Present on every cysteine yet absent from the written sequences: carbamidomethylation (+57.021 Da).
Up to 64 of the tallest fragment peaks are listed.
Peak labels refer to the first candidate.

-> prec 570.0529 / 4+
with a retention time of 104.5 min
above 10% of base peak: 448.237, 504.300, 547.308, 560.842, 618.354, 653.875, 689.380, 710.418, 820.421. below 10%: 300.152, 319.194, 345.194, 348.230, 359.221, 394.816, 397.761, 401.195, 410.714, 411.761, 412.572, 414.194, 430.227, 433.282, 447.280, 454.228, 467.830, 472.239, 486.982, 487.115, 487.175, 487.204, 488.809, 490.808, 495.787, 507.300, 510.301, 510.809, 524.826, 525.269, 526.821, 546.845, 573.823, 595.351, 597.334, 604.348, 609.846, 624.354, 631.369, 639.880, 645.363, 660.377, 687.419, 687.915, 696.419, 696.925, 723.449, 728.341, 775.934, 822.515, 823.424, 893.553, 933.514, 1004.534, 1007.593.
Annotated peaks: 300.152 -> int. AVE, 319.194 -> y3, 345.194 -> y7++, 410.714 -> y8++, 411.761 -> b7++, 430.227 -> y4-H2O, 447.280 -> b8++, 448.237 -> y4, 495.787 -> b9-NH3++, 504.300 -> b9++, 547.308 -> y5, 560.842 -> b10++, 689.380 -> y7, 723.449 -> b6, 728.341 -> y14++, 820.421 -> y8, 822.515 -> b7, 893.553 -> b8, 1004.534 -> y10, 1007.593 -> b9
Peptide candidates:
1) KVRPELVANLDALMAAVETAK with a potassium ion in place of a proton (+37.956 Da) (unlocalised), probability 90%
From protein: Phage particle protein (gp48, A9J7E5)
Location: 56-76
Taxon: Pseudomonas phage
Observed mass: 2276.182 Da

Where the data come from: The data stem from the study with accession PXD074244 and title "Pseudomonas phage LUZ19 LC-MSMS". Sample from Pseudomonas phage LUZ19. The protein sample was treated with trypsin for digestion. What were the spectra measured on? impact II.